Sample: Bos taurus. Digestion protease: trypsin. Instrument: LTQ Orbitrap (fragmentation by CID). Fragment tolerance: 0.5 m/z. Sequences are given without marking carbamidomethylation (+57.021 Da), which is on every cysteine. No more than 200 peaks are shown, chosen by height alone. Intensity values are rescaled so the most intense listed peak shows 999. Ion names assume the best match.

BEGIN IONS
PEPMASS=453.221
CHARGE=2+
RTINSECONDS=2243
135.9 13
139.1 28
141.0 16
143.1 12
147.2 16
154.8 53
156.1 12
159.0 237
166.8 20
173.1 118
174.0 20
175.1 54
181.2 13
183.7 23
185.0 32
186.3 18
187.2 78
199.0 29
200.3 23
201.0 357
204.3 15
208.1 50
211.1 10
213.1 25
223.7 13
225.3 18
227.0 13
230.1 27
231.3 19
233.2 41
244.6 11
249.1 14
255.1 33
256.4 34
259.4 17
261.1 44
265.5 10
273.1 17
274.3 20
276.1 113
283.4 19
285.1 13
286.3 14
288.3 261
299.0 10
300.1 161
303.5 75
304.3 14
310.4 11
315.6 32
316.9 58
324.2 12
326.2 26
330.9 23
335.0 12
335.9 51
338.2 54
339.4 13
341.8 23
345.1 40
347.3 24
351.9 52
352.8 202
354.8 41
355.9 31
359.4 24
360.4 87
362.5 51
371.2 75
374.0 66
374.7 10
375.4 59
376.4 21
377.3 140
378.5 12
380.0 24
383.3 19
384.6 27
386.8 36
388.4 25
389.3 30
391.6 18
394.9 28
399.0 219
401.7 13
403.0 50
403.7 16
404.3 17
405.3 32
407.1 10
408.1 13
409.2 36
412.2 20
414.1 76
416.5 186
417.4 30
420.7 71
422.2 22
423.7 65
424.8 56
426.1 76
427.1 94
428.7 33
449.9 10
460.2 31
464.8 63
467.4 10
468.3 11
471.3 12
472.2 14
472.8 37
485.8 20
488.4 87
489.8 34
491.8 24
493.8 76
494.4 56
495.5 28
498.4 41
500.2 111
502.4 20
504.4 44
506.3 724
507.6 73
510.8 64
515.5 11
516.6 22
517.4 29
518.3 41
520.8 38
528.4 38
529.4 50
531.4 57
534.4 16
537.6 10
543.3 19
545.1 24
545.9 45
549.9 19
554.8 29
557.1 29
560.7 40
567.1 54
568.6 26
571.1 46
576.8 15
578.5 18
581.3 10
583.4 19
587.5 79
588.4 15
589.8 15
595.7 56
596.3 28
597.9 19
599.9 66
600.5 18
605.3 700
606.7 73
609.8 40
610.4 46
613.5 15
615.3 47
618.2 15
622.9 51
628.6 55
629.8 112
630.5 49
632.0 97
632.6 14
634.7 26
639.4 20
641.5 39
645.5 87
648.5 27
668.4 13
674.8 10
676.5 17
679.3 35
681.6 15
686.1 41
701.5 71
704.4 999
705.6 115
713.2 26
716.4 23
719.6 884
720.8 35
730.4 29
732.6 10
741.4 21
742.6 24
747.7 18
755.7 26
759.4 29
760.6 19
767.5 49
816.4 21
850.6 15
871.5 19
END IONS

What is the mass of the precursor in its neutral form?
904.427 Da, the result of (m/z minus 1.00728) times 2.

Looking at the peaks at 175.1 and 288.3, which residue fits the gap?
The observed gap, 113.2, agrees with the residue mass of leucine or isoleucine (L/I), 113.1.

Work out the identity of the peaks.
719.6 -> y6 | 288.3 -> y2 | 500.2 -> y4-NH3 | 360.4 -> y6 2+ | 187.2 -> b2 | 175.1 -> y1 | 389.3 -> b4

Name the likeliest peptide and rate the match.
SVSDNDIR, good, 90% or WIACNNK, speculative, 10%
Another sequence also explains some of the peaks.

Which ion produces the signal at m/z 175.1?
m/z 175.1 is due to y1, that is, the last residue (R), charge 1+.

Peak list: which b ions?
b2 and b4.